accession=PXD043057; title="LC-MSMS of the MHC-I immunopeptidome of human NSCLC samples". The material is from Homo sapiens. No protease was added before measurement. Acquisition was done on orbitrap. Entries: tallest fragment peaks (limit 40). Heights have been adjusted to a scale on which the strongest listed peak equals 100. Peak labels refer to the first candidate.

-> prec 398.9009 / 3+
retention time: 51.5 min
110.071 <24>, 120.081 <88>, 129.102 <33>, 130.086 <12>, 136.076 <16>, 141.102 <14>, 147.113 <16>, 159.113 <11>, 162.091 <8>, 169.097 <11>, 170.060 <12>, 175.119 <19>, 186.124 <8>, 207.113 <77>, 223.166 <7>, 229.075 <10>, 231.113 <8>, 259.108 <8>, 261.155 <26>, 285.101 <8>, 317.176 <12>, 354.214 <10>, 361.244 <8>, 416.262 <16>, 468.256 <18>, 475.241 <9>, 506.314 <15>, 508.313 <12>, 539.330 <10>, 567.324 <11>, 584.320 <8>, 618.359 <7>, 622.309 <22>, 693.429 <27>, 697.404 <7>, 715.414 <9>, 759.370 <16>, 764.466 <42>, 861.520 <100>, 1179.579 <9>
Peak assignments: 147.113 (y1 +K), 361.244 (y3 +TI), 508.313 (y4 +F), 693.429 (y6 +GK), 764.466 (y7 +A), 861.520 (y8 +P), 468.256 (b9++), 129.102 (y1-H2O), 130.086 (y1-NH3), 169.097 (b2-H2O), 159.113 (a2), 186.124 (int(GK)), 354.214 (int(PAGK)), 120.081 (imm. F)
Hits:
1) VSFPAGKFTIK, probability 99%
Formula: C58H91N13O14
Calculated mass: 1193.6808 Da
Explained intensity: 50%
Bond coverage: 7 of 10
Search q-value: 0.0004
Protein match: Putative phospholipase B-like 2 (PLBD2, Q8NHP8)
Residues: 200-210
Stretches of unproven order: V1-F3, G6-K7